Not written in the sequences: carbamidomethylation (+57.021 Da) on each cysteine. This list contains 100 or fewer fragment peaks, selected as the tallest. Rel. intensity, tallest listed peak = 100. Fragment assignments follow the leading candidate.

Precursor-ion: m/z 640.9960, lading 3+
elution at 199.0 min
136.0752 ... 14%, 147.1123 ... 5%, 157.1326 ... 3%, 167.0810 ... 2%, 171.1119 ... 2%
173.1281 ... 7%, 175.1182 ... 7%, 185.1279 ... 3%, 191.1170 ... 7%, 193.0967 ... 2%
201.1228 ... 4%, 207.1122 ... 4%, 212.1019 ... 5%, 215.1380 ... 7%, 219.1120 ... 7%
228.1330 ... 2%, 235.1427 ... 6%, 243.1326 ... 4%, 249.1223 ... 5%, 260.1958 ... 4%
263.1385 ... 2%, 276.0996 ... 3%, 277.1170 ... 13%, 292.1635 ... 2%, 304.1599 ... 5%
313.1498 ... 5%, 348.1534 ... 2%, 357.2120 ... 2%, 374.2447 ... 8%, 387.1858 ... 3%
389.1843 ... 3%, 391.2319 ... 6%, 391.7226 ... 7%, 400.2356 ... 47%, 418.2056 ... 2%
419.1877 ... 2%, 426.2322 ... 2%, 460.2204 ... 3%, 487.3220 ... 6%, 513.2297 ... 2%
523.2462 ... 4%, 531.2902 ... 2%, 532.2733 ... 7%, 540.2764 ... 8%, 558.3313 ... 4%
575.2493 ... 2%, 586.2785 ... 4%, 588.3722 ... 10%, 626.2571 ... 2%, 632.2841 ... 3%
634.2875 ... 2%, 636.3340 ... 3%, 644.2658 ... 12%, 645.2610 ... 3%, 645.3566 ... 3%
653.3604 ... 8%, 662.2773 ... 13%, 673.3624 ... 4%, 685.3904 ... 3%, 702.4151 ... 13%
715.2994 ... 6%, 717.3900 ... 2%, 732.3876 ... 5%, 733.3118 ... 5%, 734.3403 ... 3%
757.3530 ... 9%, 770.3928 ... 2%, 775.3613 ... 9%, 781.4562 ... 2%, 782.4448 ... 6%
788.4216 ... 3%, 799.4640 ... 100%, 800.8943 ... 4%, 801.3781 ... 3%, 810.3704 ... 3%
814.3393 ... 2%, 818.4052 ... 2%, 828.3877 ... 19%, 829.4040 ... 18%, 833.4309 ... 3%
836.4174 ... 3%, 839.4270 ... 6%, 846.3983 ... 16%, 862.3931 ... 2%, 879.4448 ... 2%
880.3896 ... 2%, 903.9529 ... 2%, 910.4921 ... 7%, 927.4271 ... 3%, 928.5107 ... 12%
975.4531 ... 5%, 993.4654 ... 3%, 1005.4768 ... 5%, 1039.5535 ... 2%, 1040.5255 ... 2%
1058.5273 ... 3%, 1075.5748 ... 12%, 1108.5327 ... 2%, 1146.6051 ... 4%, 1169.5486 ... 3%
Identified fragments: no ion series assigned
Sequences that fit: no peptide assigned
Precursor neutral mass: 1919.966 Da

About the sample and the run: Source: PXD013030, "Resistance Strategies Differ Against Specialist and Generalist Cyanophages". Recorded for this sample: organism: Synechococcus; treatment: cyanophage infection. The protein sample was treated with trypsin for digestion. Instrument: Q Exactive (fragmentation by HCD).